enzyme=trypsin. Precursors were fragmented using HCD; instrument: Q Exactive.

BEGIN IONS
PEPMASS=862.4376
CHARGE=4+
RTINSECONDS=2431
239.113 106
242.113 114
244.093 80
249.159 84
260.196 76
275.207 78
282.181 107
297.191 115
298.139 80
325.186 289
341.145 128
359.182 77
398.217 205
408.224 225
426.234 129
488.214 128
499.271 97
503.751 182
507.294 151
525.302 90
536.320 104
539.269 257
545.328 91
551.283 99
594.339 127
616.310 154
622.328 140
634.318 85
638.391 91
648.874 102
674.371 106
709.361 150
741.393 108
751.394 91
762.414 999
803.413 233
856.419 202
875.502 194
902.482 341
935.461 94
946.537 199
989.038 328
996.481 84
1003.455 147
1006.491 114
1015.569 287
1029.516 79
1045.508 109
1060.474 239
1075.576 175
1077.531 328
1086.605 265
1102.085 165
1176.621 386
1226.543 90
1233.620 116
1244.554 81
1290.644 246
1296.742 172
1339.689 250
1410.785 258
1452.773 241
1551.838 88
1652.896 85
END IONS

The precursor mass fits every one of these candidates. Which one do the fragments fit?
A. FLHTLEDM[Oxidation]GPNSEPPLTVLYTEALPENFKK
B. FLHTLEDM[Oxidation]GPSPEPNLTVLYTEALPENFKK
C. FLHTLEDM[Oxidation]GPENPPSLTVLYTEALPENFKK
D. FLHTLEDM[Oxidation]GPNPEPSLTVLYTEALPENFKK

B

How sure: 99%
Peak identities:
mz,ion
275.21,y2
536.32,y4
762.41,y6
875.50,y7
946.54,y8
1075.58,y9
1176.62,y10
1339.69,y11
1452.77,y12
1551.84,y13
1652.90,y14
989.04,y17²⁺
1102.09,y19²⁺
398.22,b3
499.27,b4
741.39,b6
856.42,b7
1003.46,b8
1060.47,b9
1244.55,b11
594.34,b5-H2O
996.48,b9-CH4SO
1226.54,b11-H2O
1045.51,b19-H2O²⁺
239.11,internal HT
242.11,internal GPS
244.09,internal EN
282.18,internal ALP
325.19,internal PNL
341.15,internal EPN
426.23,internal PNLT
488.21,internal PENF
525.30,internal PNLTV
551.28,internal PEPNL
616.31,internal PENFK
638.39,internal PNLTVL